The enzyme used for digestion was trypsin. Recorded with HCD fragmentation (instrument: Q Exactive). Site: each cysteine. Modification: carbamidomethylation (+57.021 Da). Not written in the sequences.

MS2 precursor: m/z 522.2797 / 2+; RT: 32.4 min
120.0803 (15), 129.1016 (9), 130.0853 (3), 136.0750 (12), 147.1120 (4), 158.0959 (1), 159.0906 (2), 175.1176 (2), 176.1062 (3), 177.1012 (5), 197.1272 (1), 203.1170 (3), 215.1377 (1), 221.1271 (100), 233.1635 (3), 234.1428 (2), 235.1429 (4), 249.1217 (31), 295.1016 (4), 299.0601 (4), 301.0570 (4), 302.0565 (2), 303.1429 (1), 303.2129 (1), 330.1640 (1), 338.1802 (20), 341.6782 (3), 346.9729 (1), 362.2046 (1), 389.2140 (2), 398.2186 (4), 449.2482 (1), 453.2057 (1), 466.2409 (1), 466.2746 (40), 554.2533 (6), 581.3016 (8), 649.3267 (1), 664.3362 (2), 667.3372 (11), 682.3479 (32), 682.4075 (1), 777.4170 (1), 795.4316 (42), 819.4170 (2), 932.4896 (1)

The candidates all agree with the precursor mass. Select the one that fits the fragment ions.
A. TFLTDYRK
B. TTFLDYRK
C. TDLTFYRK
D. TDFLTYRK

The answer is TFLTDYRK, option A. Ion types: b and y; matched: 10 for A, 4 for B, 4 for C and 3 for D.

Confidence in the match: confident
Matched peaks: 120.0803 = immonium F; 129.1016 = y1-18; 130.0853 = y1-17; 136.0750 = immonium Y; 147.1120 = y1; 197.1272 = int LT-18; 215.1377 = int LT; 221.1271 = a2; 249.1217 = b2; 303.2129 = y2; 330.1640 = int LTD; 341.6782 = y5^2; 362.2046 = b3; 389.2140 = y6-18^2; 398.2186 = y6^2; 449.2482 = y3-17; 466.2746 = y3; 581.3016 = y4; 664.3362 = y5-18; 682.3479 = y5; 777.4170 = y6-18; 795.4316 = y6